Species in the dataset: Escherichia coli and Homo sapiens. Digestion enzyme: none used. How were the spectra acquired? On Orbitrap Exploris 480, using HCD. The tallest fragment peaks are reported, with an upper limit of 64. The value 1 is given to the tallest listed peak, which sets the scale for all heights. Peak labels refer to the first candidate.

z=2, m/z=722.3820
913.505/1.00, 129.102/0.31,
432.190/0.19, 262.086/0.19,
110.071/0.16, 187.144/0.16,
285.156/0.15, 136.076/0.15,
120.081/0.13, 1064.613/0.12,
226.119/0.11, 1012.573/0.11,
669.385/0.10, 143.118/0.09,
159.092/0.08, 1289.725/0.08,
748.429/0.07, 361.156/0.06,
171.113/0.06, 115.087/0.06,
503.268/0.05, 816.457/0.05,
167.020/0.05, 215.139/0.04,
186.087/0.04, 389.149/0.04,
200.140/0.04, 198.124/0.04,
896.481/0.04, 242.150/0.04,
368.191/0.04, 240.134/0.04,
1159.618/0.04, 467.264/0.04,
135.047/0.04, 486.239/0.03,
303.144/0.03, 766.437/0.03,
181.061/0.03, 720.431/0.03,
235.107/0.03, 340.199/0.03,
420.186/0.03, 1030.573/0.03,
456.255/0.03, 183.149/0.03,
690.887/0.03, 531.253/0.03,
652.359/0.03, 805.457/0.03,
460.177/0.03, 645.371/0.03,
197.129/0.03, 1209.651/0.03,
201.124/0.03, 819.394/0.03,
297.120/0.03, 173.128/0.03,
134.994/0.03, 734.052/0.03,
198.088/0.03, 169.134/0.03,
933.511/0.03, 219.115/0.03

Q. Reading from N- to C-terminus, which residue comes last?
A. Residue: phenylalanine (F).

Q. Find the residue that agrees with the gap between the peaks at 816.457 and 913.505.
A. Gap of 97.048 observed, consistent with residue mass 97.053 for proline (P).

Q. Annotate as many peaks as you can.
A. [(303.14, "y2 +HF"), (669.39, "y5 +PRL"), (816.46, "y6 +F"), (913.51, "y7 +P"), (1012.57, "y8 +V"), (1159.62, "y9 +M(ox)"), (171.11, "b2 +AV"), (285.16, "b3 +N"), (432.19, "b4 +M(ox)"), (531.25, "b5 +V"), (652.36, "y5-NH3"), (896.48, "y7-NH3"), (1209.65, "y10-CH4SO"), (368.19, "b4-CH4SO"), (467.26, "b5-CH4SO"), (143.12, "a2"), (503.27, "a5"), (169.13, "int(VP-CO)"), (197.13, "int(VP)"), (262.09, "int(NM(ox))"), (361.16, "int(VNM(ox))"), (748.43, "int(PFPRLH)"), (110.07, "imm(H)"), (120.08, "imm(F)")]

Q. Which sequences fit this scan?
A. AVNM(ox)VPFPRLHF
Estimated confidence: 99%
Alternative assignments: none found

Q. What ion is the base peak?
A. m/z 913.505 is labelled y7, which refers to the last 7 residues (PFPRLHF), charge 1+.